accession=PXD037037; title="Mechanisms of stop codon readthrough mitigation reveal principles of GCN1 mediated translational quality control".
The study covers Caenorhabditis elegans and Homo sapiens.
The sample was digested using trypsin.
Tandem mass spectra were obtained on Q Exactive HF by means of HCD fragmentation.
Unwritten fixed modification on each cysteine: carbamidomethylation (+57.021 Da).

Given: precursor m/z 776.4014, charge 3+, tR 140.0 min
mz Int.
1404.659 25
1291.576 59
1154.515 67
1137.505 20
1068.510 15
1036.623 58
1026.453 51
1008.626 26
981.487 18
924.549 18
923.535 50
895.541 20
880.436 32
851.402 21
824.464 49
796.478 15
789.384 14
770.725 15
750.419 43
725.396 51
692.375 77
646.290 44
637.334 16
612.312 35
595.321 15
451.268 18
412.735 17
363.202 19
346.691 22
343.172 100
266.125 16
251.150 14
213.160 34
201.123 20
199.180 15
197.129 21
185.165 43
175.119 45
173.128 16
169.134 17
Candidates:
1. RADPTALVVLHQ(+0.98)CDLGEYLR (weak)
Precursor neutral mass: 2326.182 Da
Matched peaks: 175.119 is y1; 185.165 is internal LV-28; 213.160 is internal LV; 251.150 is internal LH; 343.172 is b3; 363.202 is b7^2; 412.735 is b8^2; 451.268 is y3; 612.312 is b6; 637.334 is y5; 646.290 is y10^2; 725.396 is b7; 750.419 is y6; 770.725 is precursor-17^3; 789.384 is b14^2; 824.464 is b8; 895.541 is a9; 923.535 is b9; 1008.626 is a10; 1036.623 is b10; 1154.515 is y9; 1291.576 is y10; 1404.659 is y11